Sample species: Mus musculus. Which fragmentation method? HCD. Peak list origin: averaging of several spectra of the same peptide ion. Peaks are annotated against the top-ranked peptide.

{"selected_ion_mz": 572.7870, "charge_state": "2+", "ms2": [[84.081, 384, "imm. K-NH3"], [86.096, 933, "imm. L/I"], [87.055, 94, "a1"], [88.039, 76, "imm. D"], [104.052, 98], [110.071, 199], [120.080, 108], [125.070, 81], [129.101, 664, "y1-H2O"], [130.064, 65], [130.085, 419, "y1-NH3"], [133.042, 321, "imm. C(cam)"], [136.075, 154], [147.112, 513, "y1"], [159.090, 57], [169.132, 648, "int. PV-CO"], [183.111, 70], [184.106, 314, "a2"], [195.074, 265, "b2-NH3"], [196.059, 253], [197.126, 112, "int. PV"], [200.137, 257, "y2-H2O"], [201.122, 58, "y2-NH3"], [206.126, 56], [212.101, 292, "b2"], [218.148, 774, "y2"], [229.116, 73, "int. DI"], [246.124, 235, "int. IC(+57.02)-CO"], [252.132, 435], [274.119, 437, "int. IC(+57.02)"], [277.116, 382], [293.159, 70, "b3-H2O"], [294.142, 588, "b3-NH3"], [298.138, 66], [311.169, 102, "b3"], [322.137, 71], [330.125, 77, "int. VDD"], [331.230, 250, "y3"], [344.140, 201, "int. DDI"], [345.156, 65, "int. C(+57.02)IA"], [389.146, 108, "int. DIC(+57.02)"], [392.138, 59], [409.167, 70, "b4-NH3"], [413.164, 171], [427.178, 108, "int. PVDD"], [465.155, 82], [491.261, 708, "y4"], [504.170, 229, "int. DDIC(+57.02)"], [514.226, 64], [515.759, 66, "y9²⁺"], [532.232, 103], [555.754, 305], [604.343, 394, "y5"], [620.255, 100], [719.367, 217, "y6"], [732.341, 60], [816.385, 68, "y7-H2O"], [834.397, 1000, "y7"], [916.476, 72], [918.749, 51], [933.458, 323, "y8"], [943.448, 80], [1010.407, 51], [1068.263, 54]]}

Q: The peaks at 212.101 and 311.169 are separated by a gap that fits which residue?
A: Observed difference: 99.068. Matching residue: valine (V). Residue mass: 99.068.

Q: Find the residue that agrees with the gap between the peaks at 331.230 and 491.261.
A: Taking the difference yields 160.031, in agreement with cysteine (C) with carbamidomethylation, residue mass 160.031.

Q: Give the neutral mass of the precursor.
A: Applying (m/z − 1.00728) × 2 yields 1143.559 Da.

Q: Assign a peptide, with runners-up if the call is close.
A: NPVDDIC(+57.02)IAK, probability 99%